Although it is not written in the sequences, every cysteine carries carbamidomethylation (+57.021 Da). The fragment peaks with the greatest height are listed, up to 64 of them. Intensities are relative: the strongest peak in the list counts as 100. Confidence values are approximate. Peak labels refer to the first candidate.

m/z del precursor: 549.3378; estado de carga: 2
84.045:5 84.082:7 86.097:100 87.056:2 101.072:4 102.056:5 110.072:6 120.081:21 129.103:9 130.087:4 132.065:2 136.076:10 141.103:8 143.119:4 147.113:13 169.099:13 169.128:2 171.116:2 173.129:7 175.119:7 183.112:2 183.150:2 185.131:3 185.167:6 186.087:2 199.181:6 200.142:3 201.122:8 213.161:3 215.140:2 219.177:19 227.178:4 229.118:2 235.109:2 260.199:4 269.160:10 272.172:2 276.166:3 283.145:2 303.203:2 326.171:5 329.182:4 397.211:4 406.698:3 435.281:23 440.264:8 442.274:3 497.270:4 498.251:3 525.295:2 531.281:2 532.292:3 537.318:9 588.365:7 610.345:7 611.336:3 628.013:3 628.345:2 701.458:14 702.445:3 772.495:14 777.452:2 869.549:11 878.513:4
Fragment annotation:
- 147.11: y1 +K
- 260.20: y2 +I
- 588.37: y5 +TNI
- 701.46: y6 +L
- 772.50: y7 +A
- 869.55: y8 +P
- 435.28: y8++
- 229.12: b2 +[+27.9949]-SL
- 326.17: b3 +P
- 397.21: b4 +A
- 611.34: b6 +LT
- 129.10: y1-H2O
- 130.09: y1-NH3
- 201.12: a2
- 141.10: PA-CO internal
- 169.10: PA internal
- 199.18: II-CO internal
- 215.14: LT internal
- 227.18: II internal
- 329.18: LTN internal
- 497.27: PALTN internal
- 84.08: imm(K-NH3)
- 86.10: imm(L/I)
- 87.06: imm(N)
ID: [+27.9949]-SLPALTNIIK
Conf.: probable, 90%
Elemental formula: C50H88N12O15; Mass error: +10.8 ppm; Source protein: Phenylalanine-4-hydroxylase (PAH, P00439); Position in protein: 87-96; Species: Homo sapiens

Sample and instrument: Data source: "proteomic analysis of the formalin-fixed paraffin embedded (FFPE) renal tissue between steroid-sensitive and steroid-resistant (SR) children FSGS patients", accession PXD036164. The biological material was derived from Homo sapiens. The digesting enzyme was trypsin. Acquisition details: instrument Q Exactive HF, fragmentation HCD.